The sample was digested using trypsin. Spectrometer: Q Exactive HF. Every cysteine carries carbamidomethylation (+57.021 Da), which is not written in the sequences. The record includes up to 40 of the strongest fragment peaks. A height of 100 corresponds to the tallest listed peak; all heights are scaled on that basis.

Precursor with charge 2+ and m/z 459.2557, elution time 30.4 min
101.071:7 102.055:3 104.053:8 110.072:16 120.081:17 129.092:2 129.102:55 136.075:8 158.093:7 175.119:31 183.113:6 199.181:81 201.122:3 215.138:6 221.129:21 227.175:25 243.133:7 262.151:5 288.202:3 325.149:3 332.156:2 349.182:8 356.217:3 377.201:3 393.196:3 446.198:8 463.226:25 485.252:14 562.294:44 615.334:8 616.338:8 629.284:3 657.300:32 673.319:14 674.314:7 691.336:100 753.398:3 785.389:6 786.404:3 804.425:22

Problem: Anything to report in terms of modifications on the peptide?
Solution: No modification to report.

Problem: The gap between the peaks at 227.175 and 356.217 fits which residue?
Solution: The peaks are 129.042 apart, matching glutamate (E) with residue mass 129.043.

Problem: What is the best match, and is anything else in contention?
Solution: LLEVNSSR, 0.99

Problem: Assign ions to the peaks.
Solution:
- immonium E, 102.055
- y1-NH3, 158.093
- y1, 175.119
- a2, 199.181
- LE-CO internal, 215.138
- b2, 227.175
- LE internal, 243.133
- y2, 262.151
- y3-NH3, 332.156
- y3, 349.182
- b3, 356.217
- y4-NH3, 446.198
- y4, 463.226
- y5, 562.294
- y6-NH3, 674.314
- y6, 691.336
- y7-H2O, 786.404
- y7, 804.425